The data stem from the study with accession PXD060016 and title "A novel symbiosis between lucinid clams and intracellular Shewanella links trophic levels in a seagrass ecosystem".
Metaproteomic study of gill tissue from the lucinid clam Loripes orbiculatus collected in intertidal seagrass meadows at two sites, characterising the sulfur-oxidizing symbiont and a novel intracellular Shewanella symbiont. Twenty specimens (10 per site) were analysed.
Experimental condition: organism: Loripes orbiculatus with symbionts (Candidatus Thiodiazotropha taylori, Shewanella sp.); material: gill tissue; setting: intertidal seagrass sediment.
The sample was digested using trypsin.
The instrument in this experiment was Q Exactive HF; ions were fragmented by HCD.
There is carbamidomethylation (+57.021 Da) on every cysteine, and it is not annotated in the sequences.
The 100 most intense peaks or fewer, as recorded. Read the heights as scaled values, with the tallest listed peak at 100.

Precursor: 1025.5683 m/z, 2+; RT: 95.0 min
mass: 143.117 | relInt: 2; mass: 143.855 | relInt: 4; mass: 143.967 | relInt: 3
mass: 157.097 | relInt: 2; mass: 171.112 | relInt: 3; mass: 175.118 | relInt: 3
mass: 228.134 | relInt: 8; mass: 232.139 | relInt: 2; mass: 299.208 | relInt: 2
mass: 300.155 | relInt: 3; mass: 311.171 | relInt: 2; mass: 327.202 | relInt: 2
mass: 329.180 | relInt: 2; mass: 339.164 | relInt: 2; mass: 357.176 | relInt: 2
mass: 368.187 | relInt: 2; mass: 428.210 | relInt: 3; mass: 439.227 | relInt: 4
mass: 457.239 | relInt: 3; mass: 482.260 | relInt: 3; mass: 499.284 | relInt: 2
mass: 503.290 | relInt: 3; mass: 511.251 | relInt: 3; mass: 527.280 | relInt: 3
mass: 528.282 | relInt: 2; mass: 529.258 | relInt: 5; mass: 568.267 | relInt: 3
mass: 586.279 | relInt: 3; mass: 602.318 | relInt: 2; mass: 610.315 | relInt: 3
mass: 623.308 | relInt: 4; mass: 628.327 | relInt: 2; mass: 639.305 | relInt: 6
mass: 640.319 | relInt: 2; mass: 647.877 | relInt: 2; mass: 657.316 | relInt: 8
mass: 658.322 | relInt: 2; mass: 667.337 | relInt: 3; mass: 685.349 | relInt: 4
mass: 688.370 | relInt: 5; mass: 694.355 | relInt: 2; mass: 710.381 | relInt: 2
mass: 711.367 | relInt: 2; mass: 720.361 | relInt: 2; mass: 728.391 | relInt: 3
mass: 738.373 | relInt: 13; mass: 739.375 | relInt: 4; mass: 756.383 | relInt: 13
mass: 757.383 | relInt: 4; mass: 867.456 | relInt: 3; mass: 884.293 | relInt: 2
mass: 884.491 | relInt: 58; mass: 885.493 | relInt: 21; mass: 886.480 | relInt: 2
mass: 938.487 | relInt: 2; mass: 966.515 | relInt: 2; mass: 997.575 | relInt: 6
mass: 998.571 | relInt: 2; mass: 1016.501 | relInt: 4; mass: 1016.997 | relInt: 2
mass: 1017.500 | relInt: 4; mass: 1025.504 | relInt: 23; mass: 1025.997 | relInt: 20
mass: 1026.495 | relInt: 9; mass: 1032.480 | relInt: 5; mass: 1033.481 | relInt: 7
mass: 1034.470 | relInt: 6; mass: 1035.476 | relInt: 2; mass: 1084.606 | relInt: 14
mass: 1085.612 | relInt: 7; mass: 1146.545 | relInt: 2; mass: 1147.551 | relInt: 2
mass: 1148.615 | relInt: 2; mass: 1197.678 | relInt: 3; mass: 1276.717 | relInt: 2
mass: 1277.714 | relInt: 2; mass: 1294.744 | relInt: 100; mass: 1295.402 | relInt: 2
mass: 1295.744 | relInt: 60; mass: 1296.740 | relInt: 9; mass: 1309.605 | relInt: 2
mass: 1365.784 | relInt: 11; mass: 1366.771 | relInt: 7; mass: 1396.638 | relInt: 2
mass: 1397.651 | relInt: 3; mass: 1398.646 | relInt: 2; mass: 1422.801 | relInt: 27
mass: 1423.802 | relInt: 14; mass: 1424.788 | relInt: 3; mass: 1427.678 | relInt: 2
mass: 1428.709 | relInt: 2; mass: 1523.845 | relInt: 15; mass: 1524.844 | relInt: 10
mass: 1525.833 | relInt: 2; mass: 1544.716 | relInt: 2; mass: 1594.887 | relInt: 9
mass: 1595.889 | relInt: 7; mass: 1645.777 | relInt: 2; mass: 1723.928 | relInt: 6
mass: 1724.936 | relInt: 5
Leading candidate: GVAVEATGAPISIPVGQGTLGR - 99%
PTMs: none
Elemental formula: C89H152N26O29
Backbone bonds with an ion: 15 of 21
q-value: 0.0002
Marked peaks:
- y1, 175.118
- y2, 232.139
- y5, 503.290
- y7, 688.370
- y9, 884.491
- y10, 997.575
- y11, 1084.606
- y13, 1294.744
- y13++, 647.877
- y14, 1365.784
- y15, 1422.801
- y16, 1523.845
- y17, 1594.887
- y18, 1723.928
- b2, 157.097
- b3, 228.134
- b4, 327.202
- b6, 527.280
- b7, 628.327
- b8, 685.349
- b9, 756.383
- b11, 966.515
- y13-NH3, 1277.714
- b7-H2O, 610.315
- b8-H2O, 667.337
- b9-H2O, 738.373
- a4, 299.208
- a6, 499.284
- a9, 728.391
- internal VA-CO, 143.117
- internal VA, 171.112
- internal AVE, 300.155
- internal GTLG, 329.180
- internal PVGQG, 439.227
- b6 iso1, 528.282
- b9-H2O iso1, 739.375
- b9 iso1, 757.383
- y9 iso1, 885.493
- y10 iso1, 998.571
- y11 iso1, 1085.612
- y13 iso1, 1295.744
- y13 iso2, 1296.740
- y15 iso1, 1423.802
- y16 iso1, 1524.844
- y17 iso1, 1595.889
- y18 iso1, 1724.936